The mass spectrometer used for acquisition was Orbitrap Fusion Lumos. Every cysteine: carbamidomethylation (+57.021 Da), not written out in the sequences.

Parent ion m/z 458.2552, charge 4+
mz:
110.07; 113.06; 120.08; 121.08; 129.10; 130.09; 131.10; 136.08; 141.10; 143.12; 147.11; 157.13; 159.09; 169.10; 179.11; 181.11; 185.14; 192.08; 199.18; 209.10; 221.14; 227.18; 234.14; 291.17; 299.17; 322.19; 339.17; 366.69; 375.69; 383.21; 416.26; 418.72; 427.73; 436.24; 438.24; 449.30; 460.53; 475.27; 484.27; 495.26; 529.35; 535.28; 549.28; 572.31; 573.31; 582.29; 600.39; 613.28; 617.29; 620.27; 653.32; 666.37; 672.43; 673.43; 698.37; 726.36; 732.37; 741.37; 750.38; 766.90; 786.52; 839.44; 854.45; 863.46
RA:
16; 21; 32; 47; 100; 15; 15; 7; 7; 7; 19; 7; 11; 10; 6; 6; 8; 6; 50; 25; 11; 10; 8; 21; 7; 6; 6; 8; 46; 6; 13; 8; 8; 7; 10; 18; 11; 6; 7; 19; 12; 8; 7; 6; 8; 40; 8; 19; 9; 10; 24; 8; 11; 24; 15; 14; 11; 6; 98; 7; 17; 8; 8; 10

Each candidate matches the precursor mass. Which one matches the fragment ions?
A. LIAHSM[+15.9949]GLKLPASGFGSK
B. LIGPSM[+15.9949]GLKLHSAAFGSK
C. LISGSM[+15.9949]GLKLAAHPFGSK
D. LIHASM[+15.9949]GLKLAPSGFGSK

A, which is LIAHSM[+15.9949]GLKLPASGFGSK. For the b and y ions, the match counts are 17 for A, 6 for B, 6 for C and 15 for D.

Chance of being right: 0.99
Marked peaks: [(110.07, "imm. H"), (120.08, "imm. F"), (129.10, "y1-H2O"), (130.09, "y1-NH3"), (141.10, "internal-PA-CO"), (147.11, "y1"), (169.10, "internal-PA"), (181.11, "internal-AH-CO"), (199.18, "a2"), (209.10, "internal-AH"), (227.18, "b2"), (234.14, "y2"), (291.17, "y3"), (322.19, "internal-IAH"), (366.69, "y8-H2O 2+"), (375.69, "y8 2+"), (438.24, "y4"), (475.27, "b9-H2O 2+"), (484.27, "b9 2+"), (495.26, "y5"), (535.28, "y16 3+"), (582.29, "y6"), (653.32, "y7"), (666.37, "y14-CH4SO 2+"), (698.37, "y14 2+"), (726.36, "b7"), (732.37, "y8-H2O"), (750.38, "y8"), (766.90, "y15 2+"), (839.44, "b8"), (863.46, "y9")]